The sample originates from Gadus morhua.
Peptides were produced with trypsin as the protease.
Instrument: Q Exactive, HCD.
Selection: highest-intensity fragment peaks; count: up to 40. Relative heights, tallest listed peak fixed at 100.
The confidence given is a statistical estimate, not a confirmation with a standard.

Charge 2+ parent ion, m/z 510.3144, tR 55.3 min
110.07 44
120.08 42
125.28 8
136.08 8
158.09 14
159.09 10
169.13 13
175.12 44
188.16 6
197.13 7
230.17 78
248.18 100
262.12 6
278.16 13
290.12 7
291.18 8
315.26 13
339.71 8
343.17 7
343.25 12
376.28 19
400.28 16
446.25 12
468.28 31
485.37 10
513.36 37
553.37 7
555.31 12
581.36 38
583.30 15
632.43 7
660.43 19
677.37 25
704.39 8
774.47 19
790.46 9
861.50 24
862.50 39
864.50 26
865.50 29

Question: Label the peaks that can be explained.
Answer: 230.17 is whole tag; 175.12 is y1+; 120.08 is F immonium; 513.36 is b3+; 677.37 is y6+; 774.47 is b5+; 660.43 is b4+; 400.28 is b2+; 158.09 is y1-NH3+; 315.26 is a1+; 343.25 is b1+; 485.37 is a3+; 343.17 is y3-NH3+; 632.43 is a4+

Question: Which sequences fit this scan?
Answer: [TMT6plex]-IGLFNAR (prob. 0.99)

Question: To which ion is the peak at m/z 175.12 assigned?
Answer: m/z 175.12 is labelled y1+, which refers to the last residue (R), charge 1+.

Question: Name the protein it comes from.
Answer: Glycogen [starch] synthase (GYS2, A0A8C5CPU4), residues 465 to 471.

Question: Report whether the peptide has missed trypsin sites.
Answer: Zero missed sites.